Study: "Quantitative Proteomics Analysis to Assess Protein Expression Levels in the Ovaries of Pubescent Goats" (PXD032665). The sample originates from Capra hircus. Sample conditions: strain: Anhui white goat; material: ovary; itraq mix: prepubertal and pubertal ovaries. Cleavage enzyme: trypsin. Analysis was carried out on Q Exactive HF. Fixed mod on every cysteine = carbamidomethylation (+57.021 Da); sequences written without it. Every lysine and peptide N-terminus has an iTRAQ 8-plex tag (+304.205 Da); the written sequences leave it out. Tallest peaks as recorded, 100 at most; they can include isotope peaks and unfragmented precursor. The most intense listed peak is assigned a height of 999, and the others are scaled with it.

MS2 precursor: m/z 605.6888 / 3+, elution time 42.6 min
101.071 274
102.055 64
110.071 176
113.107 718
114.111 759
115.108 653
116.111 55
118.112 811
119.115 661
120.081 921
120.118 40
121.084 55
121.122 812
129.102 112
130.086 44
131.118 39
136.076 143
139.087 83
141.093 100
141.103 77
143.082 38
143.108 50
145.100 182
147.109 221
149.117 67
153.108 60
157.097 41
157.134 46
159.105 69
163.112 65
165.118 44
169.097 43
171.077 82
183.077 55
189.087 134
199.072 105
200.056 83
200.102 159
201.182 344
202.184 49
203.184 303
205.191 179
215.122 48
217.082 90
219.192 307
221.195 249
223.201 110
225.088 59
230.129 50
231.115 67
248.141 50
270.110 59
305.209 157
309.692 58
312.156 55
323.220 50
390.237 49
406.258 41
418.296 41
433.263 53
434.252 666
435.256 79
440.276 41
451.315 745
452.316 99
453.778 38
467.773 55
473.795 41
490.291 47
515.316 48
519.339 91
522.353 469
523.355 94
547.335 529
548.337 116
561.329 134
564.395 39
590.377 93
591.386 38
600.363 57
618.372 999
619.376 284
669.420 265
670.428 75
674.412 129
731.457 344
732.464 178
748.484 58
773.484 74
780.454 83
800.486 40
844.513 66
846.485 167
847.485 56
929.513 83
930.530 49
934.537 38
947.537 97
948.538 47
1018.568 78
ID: ELALN(+0.98)TAQFAK
Certainty: 99%
Precursor error: +2.6 ppm; Backbone bonds with an ion: 10 of 10; Precursor neutral mass: 1814.045 Da; Residues the ladder does not order: none
Fragment annotation: 618.372 = b3; 121.122 = reporter; 118.112 = reporter; 114.111 = reporter; 451.315 = y1; 113.107 = reporter; 434.252 = b1; 119.115 = reporter; 115.108 = reporter; 547.335 = b2; 522.353 = y2; 731.457 = b4; 619.376 = b3 isotope; 101.071 = Q immonium; 669.420 = y3; 732.464 = b4 isotope; 846.485 = b5; 200.102 = AQ internal; 305.209 = tag ion; 189.087 = N(+0.98)T-CO internal; 548.337 = b2 isotope; 199.072 = N(+0.98)T-H2O internal; 452.316 = y1 isotope; 947.537 = b6; 523.355 = y2 isotope; 590.377 = a3; 519.339 = a2; 217.082 = N(+0.98)T internal; 929.513 = b6-H2O; 780.454 = y4-NH3; 435.256 = b1 isotope; 1018.568 = b7; 670.428 = y3 isotope; 102.055 = E immonium; 600.363 = b3-H2O; 847.485 = b5 isotope; 116.111 = reporter; 948.538 = b6 isotope; 406.258 = a1; 120.118 = reporter